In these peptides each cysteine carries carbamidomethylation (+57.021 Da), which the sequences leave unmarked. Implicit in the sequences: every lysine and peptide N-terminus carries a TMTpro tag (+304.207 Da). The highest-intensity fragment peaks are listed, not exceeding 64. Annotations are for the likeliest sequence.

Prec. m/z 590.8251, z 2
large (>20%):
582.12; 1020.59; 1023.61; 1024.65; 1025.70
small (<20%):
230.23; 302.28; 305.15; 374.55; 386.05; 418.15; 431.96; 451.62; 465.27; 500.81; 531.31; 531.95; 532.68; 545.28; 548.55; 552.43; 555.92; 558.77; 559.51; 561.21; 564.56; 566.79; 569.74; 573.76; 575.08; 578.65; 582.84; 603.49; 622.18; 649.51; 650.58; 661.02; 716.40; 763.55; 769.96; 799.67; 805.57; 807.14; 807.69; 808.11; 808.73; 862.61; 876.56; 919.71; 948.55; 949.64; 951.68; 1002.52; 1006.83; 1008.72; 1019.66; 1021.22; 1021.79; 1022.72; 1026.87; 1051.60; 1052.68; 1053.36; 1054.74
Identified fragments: b1 at 465.27, prec-18^2+ at 582.12, y6 at 603.49, b3 at 649.51, y7 at 716.40, b4 at 763.55, b5 at 862.61, b6 at 919.71, b7 at 1006.83
Peptide: CIANVGSR (0.90)
Modifications: only the fixed ones
Theoretical neutral mass: 1179.6355 Da
Mass error: +0.1 ppm
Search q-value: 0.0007
Neutral mass: 1179.636 Da
Cleavage: one end was not made by the enzyme
Order taken from the database: none

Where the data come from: Source species: Mus musculus. Recorded for this sample: material: retina; mixed conditions: nine mouse strains at 4, 12 and 18 months, both sexes, plus pooled carrier channel. Proteins were cut into peptides with trypsin. Instrument: Orbitrap Eclipse (fragmentation by CID). Fragment masses are of low resolution, good to about 0.5 m/z.